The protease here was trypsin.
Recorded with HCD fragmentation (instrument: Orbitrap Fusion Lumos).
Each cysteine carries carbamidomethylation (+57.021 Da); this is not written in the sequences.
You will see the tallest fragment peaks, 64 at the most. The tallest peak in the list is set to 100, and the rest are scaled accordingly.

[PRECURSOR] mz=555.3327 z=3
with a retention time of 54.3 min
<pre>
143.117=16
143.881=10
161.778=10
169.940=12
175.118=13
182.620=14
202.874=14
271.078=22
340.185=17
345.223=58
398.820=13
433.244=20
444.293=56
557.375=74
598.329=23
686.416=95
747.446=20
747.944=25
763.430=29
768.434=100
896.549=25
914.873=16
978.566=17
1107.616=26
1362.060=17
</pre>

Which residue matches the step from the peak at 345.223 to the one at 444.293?
gap=99.070; residue=valine (V); residue mass=99.068

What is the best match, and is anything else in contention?
GIVRVQDPLEIVGLR (prob. 0.99)

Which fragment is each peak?
143.117	a2
175.118	y1
340.185	internal-PLE
345.223	y3
433.244	b8++
444.293	y4
557.375	y5
686.416	y6
747.446	y13++
747.944	y13++ iso1
768.434	b7
896.549	y8
978.566	b9
1107.616	b10

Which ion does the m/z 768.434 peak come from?
The peak at m/z 768.434 belongs to b7, i.e. the first 7 residues (GIVRVQD), charge 1+.

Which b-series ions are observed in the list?
b7, b8, b9 and b10.